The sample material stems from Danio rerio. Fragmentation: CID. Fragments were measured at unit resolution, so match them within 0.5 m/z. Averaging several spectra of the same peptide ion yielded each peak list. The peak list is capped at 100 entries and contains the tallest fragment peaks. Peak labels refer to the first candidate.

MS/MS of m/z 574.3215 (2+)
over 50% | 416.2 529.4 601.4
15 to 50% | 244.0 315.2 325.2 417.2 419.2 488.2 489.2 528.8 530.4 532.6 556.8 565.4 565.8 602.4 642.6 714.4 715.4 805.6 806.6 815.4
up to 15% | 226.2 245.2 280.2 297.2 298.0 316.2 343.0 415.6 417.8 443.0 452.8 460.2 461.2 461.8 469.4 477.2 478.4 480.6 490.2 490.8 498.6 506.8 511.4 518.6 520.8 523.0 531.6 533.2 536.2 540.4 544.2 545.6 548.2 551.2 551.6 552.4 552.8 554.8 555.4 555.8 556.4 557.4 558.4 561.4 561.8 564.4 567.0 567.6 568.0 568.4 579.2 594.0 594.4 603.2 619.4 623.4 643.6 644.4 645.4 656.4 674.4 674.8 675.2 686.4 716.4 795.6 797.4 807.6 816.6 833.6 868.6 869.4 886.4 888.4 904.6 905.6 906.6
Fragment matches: 416.2 y4 | 529.4 y5 | 642.6 y6 | 805.6 y7 | 619.4 b5 | 297.2 y3-H2O | 511.4 y5-H2O | 325.2 b3-H2O | 488.2 b4-H2O | 714.4 b6-H2O | 815.4 b7-H2O | 244.0 b2 or y2 | 315.2 y3 or a3 | 904.6 y8 or b8 | 565.4 parent-H2O²⁺ | 417.2 y4 13C | 530.4 y5 13C | 643.6 y6 13C | 806.6 y7 13C | 816.6 b7-H2O 13C
Suggested sequence: ENVYLITAPK
Conf.: 0.99
Modified residues: none; Elemental formula: C53H86N12O16; Theoretical neutral mass: 1146.6285 Da; Bond coverage: 4 of 9; Residues whose order the peaks leave open: E1-V3, T7-K10